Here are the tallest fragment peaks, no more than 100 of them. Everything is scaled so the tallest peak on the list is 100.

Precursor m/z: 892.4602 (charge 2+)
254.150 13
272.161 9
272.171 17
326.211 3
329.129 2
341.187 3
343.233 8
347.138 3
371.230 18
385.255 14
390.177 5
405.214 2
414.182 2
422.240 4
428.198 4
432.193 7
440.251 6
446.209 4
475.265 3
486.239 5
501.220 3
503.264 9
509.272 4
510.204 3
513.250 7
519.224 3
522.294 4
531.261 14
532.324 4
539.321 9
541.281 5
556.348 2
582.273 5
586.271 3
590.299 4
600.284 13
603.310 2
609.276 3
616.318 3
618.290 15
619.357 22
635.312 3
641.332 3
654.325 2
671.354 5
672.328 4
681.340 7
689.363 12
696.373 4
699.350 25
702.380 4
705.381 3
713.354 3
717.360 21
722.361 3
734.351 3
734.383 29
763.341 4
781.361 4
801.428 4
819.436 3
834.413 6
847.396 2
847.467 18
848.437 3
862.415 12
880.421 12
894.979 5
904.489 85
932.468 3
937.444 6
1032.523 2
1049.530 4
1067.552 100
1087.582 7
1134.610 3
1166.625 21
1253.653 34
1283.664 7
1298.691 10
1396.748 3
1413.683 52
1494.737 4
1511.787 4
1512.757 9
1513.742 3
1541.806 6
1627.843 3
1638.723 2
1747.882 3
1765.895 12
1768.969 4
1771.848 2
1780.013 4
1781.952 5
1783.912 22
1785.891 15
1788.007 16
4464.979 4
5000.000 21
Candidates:
1. GTLVC(cam)SVYGLDSFLPR | almost certain
Molecular formula: C80H126N20O24S
Theoretical neutral mass: 1782.8975 Da
Precursor mass error: +4.7 ppm
Bond coverage: 12 of 15
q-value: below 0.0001
Measured neutral mass: 1782.906 Da
Residues whose order the peaks leave open: G1-L3, P15-R16
Interpreted peaks:
y9+: 1067.552
y8+: 904.489
y12+: 1413.683
y11+: 1253.653
y6+: 734.383
b7-H2O+: 699.350
precursor+: 1783.912
y5+: 619.357
y10+: 1166.625
b7+: 717.360
b4+: 371.230
y7+: 847.467
y2+: 272.171
b6+: 618.290
y3+: 385.255
b5+: 531.261
b6-H2O+: 600.284
b3-H2O+: 254.150
b8+: 880.421
b8-H2O+: 862.415
a7+: 689.363
a5+: 503.264
b3+: 272.161
a4+: 343.233
b5-H2O+: 513.250
b9+: 937.444
y4+: 532.324
a6+: 590.299
b14-H2O+: 1494.737
VC(cam)SV internal: 446.209
VC(cam)S internal: 347.138
C(cam)SVY internal: 510.204
VC(cam)S-H2O internal: 329.129
b10-H2O+: 1032.523

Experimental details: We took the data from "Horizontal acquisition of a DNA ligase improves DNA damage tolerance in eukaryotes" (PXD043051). The sample derives from Adineta vaga. Proteolytic enzyme: trypsin. The measurements were made on timsTOF Pro.